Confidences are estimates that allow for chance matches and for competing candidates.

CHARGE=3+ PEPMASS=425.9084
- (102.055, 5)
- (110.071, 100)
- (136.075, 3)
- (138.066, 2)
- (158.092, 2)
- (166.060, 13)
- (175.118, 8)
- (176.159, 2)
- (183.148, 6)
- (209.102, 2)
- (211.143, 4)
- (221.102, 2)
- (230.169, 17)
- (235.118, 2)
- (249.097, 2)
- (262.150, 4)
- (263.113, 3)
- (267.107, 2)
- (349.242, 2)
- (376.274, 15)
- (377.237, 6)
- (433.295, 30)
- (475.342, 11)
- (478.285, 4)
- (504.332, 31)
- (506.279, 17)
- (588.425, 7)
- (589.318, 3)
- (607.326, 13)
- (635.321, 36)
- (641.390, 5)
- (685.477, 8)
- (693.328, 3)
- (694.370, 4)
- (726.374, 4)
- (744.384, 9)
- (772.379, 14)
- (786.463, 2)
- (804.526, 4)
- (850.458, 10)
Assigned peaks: 376.274 y1 | 433.295 y2 | 504.332 y3 | 641.390 y4 | 377.237 b1 | 506.279 b2 | 635.321 b3 | 772.379 b4 | 349.242 a1 | 478.285 a2 | 607.326 a3 | 744.384 a4 | 209.102 int(HA) | 249.097 int(EH-H2O) | 267.107 int(EH) | 102.055 immonium E | 110.071 immonium H | 230.169 intact tag
ID: (+229.16)-FEEHAGK(+229.16)
P(correct): 99%
Monoisotopic mass: 1274.7025 Da
Error: +0.7 ppm
Share of listed intensity explained: 74%
Bond coverage: 6 of 6
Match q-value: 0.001
Protein match: Replication protein A subunit (NEMVEDRAFT_v1g171280, A7SJL0)
Taxon: Nematostella vectensis
Order not fixed by the main ion series: none

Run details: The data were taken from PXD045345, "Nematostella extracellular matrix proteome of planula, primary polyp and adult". Taxon: Nematostella vectensis. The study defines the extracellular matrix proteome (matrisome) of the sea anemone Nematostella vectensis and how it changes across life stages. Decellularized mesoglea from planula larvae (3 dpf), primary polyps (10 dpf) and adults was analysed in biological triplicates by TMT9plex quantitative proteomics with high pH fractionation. Conditions of this sample: material: decellularized mesoglea (extracellular matrix). The digesting enzyme was trypsin. Run on Q Exactive.